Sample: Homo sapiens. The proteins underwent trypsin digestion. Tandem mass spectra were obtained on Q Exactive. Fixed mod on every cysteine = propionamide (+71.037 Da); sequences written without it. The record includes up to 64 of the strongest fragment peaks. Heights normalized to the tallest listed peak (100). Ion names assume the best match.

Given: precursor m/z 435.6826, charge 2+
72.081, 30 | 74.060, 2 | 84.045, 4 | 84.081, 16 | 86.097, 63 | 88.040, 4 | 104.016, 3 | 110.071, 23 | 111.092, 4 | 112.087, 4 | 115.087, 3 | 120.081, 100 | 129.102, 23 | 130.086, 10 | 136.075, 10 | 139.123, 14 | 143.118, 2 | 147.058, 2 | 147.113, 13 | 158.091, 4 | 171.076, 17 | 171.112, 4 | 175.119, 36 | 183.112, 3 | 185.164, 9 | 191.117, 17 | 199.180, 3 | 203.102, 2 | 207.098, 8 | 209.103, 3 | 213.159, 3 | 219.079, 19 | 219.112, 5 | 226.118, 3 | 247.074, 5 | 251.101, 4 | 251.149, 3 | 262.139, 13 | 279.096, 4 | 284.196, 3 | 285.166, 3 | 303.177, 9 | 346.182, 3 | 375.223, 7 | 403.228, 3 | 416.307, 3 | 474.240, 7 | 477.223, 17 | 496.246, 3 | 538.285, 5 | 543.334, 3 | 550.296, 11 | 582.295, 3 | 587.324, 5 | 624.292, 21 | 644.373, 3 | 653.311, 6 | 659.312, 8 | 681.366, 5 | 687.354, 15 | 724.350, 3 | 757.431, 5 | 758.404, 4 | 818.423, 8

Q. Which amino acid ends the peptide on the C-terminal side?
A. Arginine (R).

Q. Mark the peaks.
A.
- a1, 88.040
- immonium R-NH3, 112.087
- immonium F, 120.081
- y1-NH3, 158.091
- y1, 175.119
- a2, 219.079
- b2, 247.074
- y3, 303.177
- y4, 477.223
- y5, 624.292

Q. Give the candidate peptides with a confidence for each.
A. DMFCAGR
Confidence: 0.90
Probable second peptide in the scan: RQPEAVHLLDK, charge 3, m/z 435.91; its peaks: y1 147.113, y2 262.139, b2 285.166, y3 375.223, b5 582.295, b6 681.366, b7 818.423